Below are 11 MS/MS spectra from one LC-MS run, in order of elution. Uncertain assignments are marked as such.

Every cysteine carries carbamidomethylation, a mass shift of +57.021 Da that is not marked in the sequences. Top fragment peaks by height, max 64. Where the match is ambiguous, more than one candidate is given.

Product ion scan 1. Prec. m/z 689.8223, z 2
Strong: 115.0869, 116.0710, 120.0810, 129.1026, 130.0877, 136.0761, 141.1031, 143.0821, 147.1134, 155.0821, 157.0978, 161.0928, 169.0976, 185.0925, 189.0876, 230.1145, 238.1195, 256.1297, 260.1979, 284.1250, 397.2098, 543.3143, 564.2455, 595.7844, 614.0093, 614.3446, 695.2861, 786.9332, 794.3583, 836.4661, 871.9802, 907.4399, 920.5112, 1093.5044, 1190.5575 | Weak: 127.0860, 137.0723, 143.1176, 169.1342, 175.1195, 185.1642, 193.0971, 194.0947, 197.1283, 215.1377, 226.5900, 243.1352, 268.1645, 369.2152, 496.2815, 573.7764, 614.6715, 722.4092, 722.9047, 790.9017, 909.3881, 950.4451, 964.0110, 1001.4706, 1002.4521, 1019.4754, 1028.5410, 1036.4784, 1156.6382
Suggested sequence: STPGELVMCQEK
Confidence: 0.99
Source protein: DNA-directed RNA polymerase subunit beta' (rpoC1, P56763) | Order not fixed by the main ion series: S1-T2, C9-E11
Peak identities: {"147.1134": "y1+", "564.2455": "y4+", "695.2861": "y5+", "794.3583": "y6+", "907.4399": "y7+", "1036.4784": "y8+", "1093.5044": "y9+", "1190.5575": "y10+", "595.7844": "y10++", "189.0876": "b2+", "129.1026": "y1-H2O+", "130.0877": "y1-NH3+", "161.0928": "a2+", "238.1195": "int(TPG-H2O)", "256.1297": "int(TPG)", "284.1250": "int(PGE)", "397.2098": "int(PGEL)", "496.2815": "int(PGELV)"}

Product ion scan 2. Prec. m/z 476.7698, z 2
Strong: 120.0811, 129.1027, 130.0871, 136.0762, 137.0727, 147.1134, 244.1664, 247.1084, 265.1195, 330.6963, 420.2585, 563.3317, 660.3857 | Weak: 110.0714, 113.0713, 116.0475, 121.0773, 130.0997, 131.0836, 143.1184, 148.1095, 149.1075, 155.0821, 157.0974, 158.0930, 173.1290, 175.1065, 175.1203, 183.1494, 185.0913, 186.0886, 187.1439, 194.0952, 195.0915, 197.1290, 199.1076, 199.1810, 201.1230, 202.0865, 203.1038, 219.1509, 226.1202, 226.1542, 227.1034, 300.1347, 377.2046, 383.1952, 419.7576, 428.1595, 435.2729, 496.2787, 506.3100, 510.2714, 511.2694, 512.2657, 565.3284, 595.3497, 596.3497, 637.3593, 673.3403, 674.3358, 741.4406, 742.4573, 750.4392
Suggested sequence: TTLFLTEK
Confidence: 0.90
Order not fixed by the main ion series: F4-L5, T6-E7
Peak identities: {"147.1134": "y1+", "377.2046": "y3+", "637.3593": "y5+", "750.4392": "y6+", "203.1038": "b2+", "129.1027": "y1-H2O+", "130.0871": "y1-NH3+", "185.0913": "b2-H2O+", "175.1065": "a2+", "120.0811": "F immonium"}
Likely also present: EYPGAFIR (2+), giving y1+ 175.1203, y3+ 435.2729, y4+ 506.3100, y5+ 563.3317, y6+ 660.3857

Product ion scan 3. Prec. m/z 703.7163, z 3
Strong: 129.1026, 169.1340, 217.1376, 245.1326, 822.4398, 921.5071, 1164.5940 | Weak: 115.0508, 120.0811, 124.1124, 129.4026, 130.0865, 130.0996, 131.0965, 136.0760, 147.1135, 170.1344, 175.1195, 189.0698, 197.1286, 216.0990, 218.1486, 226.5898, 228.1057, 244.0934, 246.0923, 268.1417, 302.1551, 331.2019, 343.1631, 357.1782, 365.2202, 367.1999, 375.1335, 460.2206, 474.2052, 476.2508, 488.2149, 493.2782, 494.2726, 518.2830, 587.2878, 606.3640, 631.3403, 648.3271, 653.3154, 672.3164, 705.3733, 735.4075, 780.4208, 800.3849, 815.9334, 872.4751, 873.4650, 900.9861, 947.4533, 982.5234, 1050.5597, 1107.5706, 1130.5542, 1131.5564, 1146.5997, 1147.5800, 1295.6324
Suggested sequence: [-17.0265]-QRPYPPGRPIDVAQAIGYK
Confidence: 0.60
Competing matches: something else [0.40]
Peak identities: {"147.1135": "y1+", "367.1999": "y3+", "921.5071": "y17++", "268.1417": "b2+", "129.1026": "y1-H2O+", "130.0865": "y1-NH3+", "136.0760": "Y immonium"}

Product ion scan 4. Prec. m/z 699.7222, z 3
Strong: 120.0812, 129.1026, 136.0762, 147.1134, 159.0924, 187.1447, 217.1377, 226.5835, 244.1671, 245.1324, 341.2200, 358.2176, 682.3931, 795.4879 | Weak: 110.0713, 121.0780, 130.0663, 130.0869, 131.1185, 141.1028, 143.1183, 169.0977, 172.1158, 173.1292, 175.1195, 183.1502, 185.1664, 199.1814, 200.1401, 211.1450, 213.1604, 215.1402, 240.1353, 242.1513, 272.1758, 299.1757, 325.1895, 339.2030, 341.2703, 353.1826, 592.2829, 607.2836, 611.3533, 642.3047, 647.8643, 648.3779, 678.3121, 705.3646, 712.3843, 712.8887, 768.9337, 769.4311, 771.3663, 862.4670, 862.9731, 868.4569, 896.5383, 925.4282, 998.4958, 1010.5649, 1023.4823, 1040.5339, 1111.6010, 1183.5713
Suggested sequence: MIIVGSITGNTNTLAGNVPPK
Confidence: 0.99
Order not fixed by the main ion series: M1-I2, V4-T11, N12-L14, G16-V18
Peak identities: {"147.1134": "y1+", "244.1671": "y2+", "341.2200": "y3+", "611.3533": "y6+", "682.3931": "y7+", "1010.5649": "y10+", "245.1324": "b2+", "358.2176": "b3+", "129.1026": "y1-H2O+", "130.0869": "y1-NH3+", "217.1377": "a2+", "185.1664": "int(IV-CO)", "187.1447": "int(IT-CO)", "213.1604": "int(IV)", "215.1402": "int(IT)", "242.1513": "int(LAG)"}

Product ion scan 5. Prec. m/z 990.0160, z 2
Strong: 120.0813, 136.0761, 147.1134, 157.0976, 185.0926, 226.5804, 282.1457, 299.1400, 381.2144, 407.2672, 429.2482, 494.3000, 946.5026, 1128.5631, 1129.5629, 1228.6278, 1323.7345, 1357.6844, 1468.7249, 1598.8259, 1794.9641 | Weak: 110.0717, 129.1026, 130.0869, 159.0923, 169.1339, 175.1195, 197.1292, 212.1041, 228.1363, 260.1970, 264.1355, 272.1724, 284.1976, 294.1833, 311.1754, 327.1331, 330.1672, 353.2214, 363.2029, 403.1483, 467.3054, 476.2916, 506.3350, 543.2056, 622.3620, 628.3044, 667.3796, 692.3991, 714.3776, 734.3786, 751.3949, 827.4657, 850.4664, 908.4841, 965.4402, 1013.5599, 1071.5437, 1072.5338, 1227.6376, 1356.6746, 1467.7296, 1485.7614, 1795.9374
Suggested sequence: YYTDIPNVSVIGIDPNAK
Confidence: 0.98
Order not fixed by the main ion series: T3-D4, P6-V8, S9-V10, G12-D14, P15-A17
Peak identities: {"147.1134": "y1+", "429.2482": "y4+", "714.3776": "y7+", "827.4657": "y8+", "1013.5599": "y10+", "1323.7345": "y13+", "908.4841": "y17++", "327.1331": "b2+", "543.2056": "b4+", "129.1026": "y1-H2O+", "130.0869": "y1-NH3+", "299.1400": "a2+", "284.1976": "int(IGI)", "311.1754": "int(PNV)", "330.1672": "int(TDI)", "136.0761": "Y immonium"}
Likely also present: SPPVLQEVGYTDADVFIK (2+), giving b2+ 185.0926, y2+ 260.1970, b3+ 282.1457, b4+ 381.2144, y3+ 407.2672, b5+ 494.3000, y4+ 506.3350, b6+ 622.3620, y6+ 692.3991, b8+ 850.4664, y9+ 1071.5437, y10+ 1128.5631, y11+ 1227.6376, y12+ 1356.6746

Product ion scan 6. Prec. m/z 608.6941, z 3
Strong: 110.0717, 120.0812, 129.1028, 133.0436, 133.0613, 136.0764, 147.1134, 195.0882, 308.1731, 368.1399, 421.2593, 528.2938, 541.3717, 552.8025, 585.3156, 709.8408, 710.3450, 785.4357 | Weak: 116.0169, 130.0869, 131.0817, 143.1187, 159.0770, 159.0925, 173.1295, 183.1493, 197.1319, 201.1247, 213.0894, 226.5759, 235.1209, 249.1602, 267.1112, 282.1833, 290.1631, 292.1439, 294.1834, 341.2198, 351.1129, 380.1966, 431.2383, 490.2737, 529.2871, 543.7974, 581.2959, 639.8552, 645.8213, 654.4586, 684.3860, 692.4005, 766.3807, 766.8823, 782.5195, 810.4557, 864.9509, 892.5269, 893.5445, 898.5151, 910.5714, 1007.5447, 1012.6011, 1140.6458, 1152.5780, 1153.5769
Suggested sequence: SALGQAATTLQQLPALIK
Confidence: 0.90
Order not fixed by the main ion series: S1-A2, L3-L10, P14-I17
Peak identities: {"147.1134": "y1+", "541.3717": "y5+", "654.4586": "y6+", "782.5195": "y7+", "910.5714": "y8+", "159.0770": "b2+", "129.1028": "y1-H2O+", "130.0869": "y1-NH3+", "893.5445": "y8-NH3+", "1153.5769": "b12-NH3+", "131.0817": "a2+"}
Likely also present: HGIICTEDLIHEILTVGPHFK (4+), giving b2+ 195.0882, y2+ 294.1834, b3+ 308.1731, b4+ 421.2593, y3+ 431.2383, y4+ 528.2938, y5+ 585.3156, y6+ 684.3860, y7+ 785.4357, y8+ 898.5151, y10+ 1140.6458, b10+ 1152.5780

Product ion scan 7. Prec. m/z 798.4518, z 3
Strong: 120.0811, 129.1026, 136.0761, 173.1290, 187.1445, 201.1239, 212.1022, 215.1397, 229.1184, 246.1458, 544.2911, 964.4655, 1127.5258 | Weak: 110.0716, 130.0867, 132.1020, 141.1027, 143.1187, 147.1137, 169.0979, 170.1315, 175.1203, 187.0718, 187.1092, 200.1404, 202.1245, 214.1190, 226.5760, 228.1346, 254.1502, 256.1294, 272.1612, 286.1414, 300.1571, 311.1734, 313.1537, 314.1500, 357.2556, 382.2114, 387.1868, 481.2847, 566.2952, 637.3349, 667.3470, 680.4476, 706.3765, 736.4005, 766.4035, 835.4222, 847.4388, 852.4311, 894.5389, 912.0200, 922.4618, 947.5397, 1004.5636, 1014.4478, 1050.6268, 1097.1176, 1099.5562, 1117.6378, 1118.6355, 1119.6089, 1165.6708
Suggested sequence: SLADLATSLDKIDGVVDHGLIIK
Confidence: 0.99
Order not fixed by the main ion series: S1-L2, T7-I12, G14-V15, V16-D17, H18-L20
Peak identities: {"147.1137": "y1+", "187.1445": "y3++", "680.4476": "y6+", "894.5389": "y8+", "1050.6268": "y10+", "1165.6708": "y11+", "912.0200": "y17++", "947.5397": "y18++", "1097.1176": "y21++", "201.1239": "b2+", "272.1612": "b3+", "387.1868": "b4+", "129.1026": "y1-H2O+", "130.0867": "y1-NH3+", "254.1502": "b3-H2O+", "173.1290": "a2+", "286.1414": "int(IDG)", "300.1571": "int(LAD)", "110.0716": "H immonium"}

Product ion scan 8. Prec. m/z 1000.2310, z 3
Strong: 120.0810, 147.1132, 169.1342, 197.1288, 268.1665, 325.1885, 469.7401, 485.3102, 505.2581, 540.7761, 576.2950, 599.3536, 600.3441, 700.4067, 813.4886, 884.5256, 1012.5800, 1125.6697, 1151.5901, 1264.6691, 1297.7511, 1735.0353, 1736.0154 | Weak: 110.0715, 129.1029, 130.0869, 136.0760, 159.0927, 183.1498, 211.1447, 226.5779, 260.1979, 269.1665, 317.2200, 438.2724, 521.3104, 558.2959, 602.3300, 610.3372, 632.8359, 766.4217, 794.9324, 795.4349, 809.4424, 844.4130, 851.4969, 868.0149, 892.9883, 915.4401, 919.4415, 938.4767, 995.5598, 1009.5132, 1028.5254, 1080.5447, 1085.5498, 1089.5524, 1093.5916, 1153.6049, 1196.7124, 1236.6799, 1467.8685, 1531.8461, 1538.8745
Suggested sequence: RPQEVGAAEAAALPVAGLTALQALTNPAGLK
Confidence: 0.99
Order not fixed by the main ion series: R1-V5, G6-A8, P14-V15, P27-A28
Peak identities: {"147.1132": "y1+", "260.1979": "y2+", "317.2200": "y3+", "485.3102": "y5+", "599.3536": "y6+", "700.4067": "y7+", "813.4886": "y8+", "884.5256": "y9+", "1012.5800": "y10+", "1125.6697": "y11+", "1196.7124": "y12+", "1297.7511": "y13+", "1467.8685": "y15+", "1538.8745": "y16+", "1735.0353": "y18+", "868.0149": "y18++", "610.3372": "b5+", "809.4424": "b8+", "938.4767": "b9+", "469.7401": "b9++", "1009.5132": "b10+", "505.2581": "b10++", "1080.5447": "b11+", "540.7761": "b11++", "1151.5901": "b12+", "576.2950": "b12++", "1264.6691": "b13+", "632.8359": "b13++", "1531.8461": "b16+", "766.4217": "b16++", "794.9324": "b17++", "1093.5916": "b23++", "129.1029": "y1-H2O+", "130.0869": "y1-NH3+", "995.5598": "y10-NH3+", "892.9883": "b19-H2O++", "1236.6799": "a13+", "169.1342": "int(PV-CO)", "183.1498": "int(LP-CO)", "197.1288": "int(PV)", "211.1447": "int(LP)", "268.1665": "int(PVA)", "325.1885": "int(PVAG)", "438.2724": "int(PVAGL)", "795.4349": "b17++ iso1"}

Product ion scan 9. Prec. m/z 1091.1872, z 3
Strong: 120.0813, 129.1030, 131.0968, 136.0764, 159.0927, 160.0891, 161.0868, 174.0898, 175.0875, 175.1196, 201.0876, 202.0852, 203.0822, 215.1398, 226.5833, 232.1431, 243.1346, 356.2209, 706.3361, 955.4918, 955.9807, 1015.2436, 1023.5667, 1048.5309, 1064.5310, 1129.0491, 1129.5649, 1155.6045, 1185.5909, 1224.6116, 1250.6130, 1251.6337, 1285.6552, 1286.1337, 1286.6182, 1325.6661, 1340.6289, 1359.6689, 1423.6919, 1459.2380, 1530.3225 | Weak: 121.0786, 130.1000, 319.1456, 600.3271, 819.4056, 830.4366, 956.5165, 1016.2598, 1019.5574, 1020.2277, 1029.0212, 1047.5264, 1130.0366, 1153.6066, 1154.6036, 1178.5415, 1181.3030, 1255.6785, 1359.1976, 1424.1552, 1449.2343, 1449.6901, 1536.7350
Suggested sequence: GGDFSSAAGIDIASSDPSILAYEDLISQCVGR
Confidence: 0.60
Competing matches: something else [0.40]
Peak identities: {"175.1196": "y1+", "232.1431": "y2+", "706.3361": "y6+", "819.4056": "y7+", "1047.5264": "y9+", "1325.6661": "y25++", "202.0852": "a3+", "120.0813": "F immonium", "136.0764": "Y immonium", "1048.5309": "y9+ iso1"}

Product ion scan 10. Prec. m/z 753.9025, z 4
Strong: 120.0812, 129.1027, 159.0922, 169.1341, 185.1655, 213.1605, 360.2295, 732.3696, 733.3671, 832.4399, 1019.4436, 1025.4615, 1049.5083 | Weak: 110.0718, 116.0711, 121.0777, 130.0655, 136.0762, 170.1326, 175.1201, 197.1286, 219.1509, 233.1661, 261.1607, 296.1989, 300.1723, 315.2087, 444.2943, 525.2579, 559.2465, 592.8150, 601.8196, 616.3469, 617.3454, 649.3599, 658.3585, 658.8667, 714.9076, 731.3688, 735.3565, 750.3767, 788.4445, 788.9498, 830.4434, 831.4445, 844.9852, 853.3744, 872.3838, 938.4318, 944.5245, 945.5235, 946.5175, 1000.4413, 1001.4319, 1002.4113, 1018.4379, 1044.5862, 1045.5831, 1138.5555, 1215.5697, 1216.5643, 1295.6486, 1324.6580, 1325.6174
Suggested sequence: KVFSAHFGQLSIIFLWLSGMYFHGAR
Confidence: 0.90
Order not fixed by the main ion series: K1-S11, G19-M20, Y21-A25
Peak identities: {"175.1201": "y1+", "750.3767": "y6+", "938.4318": "y8+", "1025.4615": "y9+", "1138.5555": "y10+", "1324.6580": "y11+", "601.8196": "b11++", "658.3585": "b12++", "714.9076": "b13++", "788.4445": "b14++", "844.9852": "b15++", "592.8150": "b11-H2O++", "649.3599": "b12-H2O++", "110.0718": "H immonium", "120.0812": "F immonium", "136.0762": "Y immonium", "159.0922": "W immonium", "788.9498": "b14++ iso1"}
Likely also present: M[+15.9949]PTFFETFPVVLVDGDGIVR (3+), giving y4+ 444.2943, y6+ 616.3469, y7+ 731.3688, y8+ 830.4434

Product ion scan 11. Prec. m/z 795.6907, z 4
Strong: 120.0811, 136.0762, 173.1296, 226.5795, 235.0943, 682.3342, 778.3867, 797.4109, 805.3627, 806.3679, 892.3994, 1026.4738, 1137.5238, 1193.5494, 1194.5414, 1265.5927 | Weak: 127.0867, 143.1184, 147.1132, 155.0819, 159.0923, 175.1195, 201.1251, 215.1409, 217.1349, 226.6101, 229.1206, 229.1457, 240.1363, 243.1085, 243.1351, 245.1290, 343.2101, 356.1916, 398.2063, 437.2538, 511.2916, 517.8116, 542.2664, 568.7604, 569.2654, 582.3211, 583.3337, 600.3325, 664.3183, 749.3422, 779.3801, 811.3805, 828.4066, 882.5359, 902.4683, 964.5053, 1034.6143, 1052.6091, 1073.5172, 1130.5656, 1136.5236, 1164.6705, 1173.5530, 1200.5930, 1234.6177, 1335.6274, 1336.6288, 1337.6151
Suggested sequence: GSLGTIAPLAIGLIVGANILAAGPFSGGSM[+15.9949]NPAR
Confidence: 0.60
Competing matches: something else [0.40]
Peak identities: {"175.1195": "y1+", "343.2101": "y3+", "805.3627": "y8+", "892.3994": "y9+", "1136.5236": "y11+", "568.7604": "y11++", "1193.5494": "y12+", "1335.6274": "y14+", "600.3325": "b7+", "240.1363": "b3-H2O+", "398.2063": "b5-H2O+", "511.2916": "b6-H2O+", "582.3211": "b7-H2O+", "243.1085": "int(GAN)", "356.1916": "int(GANI)", "120.0811": "F immonium", "569.2654": "y11++ iso1", "1336.6288": "y14+ iso1"}

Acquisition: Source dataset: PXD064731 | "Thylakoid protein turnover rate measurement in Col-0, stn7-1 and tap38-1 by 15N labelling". Organism of origin: Arabidopsis thaliana. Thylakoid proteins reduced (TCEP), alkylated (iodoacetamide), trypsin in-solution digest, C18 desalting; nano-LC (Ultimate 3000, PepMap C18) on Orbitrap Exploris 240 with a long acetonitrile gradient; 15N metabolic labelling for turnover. Recorded for this sample: strain: Col-0; genotype: wild type; treatment: 15N metabolic labelling. Peptides were produced with trypsin as the protease. For these measurements the instrument was Orbitrap Exploris 240 and fragmentation was done by HCD.